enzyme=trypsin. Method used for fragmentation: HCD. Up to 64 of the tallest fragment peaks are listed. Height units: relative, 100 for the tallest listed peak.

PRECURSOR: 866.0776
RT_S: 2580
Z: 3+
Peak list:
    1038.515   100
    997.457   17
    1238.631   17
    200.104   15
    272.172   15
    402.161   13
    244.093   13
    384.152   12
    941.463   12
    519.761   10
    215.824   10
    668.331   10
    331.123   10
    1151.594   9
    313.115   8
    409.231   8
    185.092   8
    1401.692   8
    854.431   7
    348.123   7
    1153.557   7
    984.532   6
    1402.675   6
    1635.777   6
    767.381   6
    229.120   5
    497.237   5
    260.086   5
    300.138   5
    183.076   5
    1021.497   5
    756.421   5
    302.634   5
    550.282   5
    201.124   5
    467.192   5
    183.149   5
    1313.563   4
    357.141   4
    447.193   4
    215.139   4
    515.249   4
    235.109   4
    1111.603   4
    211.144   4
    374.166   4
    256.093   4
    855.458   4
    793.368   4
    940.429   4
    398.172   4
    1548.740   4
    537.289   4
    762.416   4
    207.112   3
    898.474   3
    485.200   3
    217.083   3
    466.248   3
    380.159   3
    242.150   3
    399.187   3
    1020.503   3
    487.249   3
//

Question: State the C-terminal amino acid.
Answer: Arginine, symbol R.

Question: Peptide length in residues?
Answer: Residue count: 24.

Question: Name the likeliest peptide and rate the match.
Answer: ASDGAITDMVSFYSLPSSVMQHPR (prob. 0.99)

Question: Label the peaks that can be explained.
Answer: 183.149 is internal LP-CO | 185.092 is internal PS | 201.124 is internal SL | 207.112 is internal SF-CO | 211.144 is internal LP | 215.139 is internal IT | 217.083 is internal TD | 235.109 is internal SF | 242.150 is internal GAI | 244.093 is internal DGA | 256.093 is b3-H2O | 260.086 is internal SDG | 272.172 is y2 | 313.115 is b4-H2O | 331.123 is b4 | 348.123 is internal TDM | 374.166 is a5 | 380.159 is internal SFY-H2O | 384.152 is b5-H2O | 398.172 is internal SFY | 402.161 is b5 | 409.231 is y3 | 447.193 is internal TDMV | 485.200 is internal SFYS | 487.249 is a6 | 497.237 is b6-H2O | 515.249 is b6 | 519.761 is y9^2 | 537.289 is y4 | 668.331 is y5 | 854.431 is y7 | 941.463 is y8 | 1020.503 is y9-H2O | 1021.497 is y9-NH3 | 1038.515 is y9 | 1151.594 is y10 | 1153.557 is y21-NH3^2 | 1238.631 is y11 | 1401.692 is y12

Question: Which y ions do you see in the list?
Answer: y2, y3, y4, y5, y7, y8, y9, y10, y11 and y12.

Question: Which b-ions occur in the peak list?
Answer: b4, b5 and b6.